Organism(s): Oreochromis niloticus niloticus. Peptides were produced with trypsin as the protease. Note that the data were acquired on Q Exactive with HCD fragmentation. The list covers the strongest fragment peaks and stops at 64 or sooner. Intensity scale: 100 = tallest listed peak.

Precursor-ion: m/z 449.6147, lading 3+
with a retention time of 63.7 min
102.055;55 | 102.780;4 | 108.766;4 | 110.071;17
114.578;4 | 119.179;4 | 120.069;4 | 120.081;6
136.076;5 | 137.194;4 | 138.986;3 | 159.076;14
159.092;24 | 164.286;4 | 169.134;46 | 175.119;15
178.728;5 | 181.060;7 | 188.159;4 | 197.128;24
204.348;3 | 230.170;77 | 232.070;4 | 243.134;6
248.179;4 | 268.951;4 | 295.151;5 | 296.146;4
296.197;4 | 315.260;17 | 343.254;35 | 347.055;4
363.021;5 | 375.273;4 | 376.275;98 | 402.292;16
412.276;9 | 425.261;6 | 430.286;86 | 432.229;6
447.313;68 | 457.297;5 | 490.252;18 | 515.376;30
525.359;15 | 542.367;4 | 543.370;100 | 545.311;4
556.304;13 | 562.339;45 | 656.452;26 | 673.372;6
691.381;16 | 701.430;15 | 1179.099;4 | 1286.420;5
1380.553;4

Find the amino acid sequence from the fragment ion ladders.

A neutral mass of 1345.822 Da follows from the precursor at m/z 449.6147 with charge 3+.

y series, read from the C-terminus, beginning at water plus a proton (19.018):
y1 376.275: +357.257 = K(+229.16)
y2 447.313: +71.038 = A
y3 562.339: +115.026 = D
y4 691.381: +129.042 = E
Taking the last y ion from MH+ leaves 655.45 = an unread stretch

From the N-terminus, the b series, with one proton (1.007) as its origin:
b1 343.254: +342.247 = L/I with the terminal +229.16
b2 430.286: +87.032 = S
b3 543.370: +113.084 = L/I
b4 656.452: +113.082 = L/I

Spectrum assigned to (tmt)-ISLLEDAK(tmt) (calc. 1345.822 Da). The masses do not tell L from I, so that choice is not read from the ladders.

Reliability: confident, 99%
Matched peaks: E immonium at 102.055, intact tag at 230.170, int(LE) at 243.134, a(1) at 315.260, b(1) at 343.254, y(1) at 376.275, a(2) at 402.292, b(2)-18 at 412.276, b(2) at 430.286, y(2) at 447.313, a(3) at 515.376, b(3)-18 at 525.359, b(3) at 543.370, y(3)-17 at 545.311, y(3) at 562.339, b(4) at 656.452, y(4)-18 at 673.372, y(4) at 691.381